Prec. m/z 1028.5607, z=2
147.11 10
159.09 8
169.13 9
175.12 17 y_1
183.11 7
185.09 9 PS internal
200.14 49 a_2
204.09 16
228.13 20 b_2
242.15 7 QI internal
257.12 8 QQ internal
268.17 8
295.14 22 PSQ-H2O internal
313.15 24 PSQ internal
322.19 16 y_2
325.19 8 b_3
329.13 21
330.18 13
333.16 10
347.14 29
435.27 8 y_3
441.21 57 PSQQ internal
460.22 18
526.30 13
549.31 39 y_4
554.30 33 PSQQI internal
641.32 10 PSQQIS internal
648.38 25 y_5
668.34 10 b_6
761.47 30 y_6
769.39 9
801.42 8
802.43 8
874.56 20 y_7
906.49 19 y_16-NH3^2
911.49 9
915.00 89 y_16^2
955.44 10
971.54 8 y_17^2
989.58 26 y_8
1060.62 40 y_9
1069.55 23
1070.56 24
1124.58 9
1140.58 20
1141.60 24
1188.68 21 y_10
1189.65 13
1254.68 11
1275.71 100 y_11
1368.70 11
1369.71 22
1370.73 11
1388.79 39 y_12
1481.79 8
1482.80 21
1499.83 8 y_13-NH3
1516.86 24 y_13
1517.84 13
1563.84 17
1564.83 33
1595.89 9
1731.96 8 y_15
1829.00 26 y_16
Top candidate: NIPSQQISQADILVNIFR
Posterior probability: 99%
Also possible: none
Formula: C91H150N26O28
Monoisotopic mass: 2055.1113 Da
Matched intensity: 63%
Bond coverage: 16 of 17
Termini: one end was not made by the enzyme
Residues whose order the peaks leave open: S4-Q5

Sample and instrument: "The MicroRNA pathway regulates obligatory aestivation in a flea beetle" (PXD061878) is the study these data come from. Origin (species): Psylliodes chrysocephalus. Conditions of this sample: material: whole body, adult females (pool of 4). The proteins had been digested by trypsin. The instrument was Q Exactive, and the fragmentation method was HCD.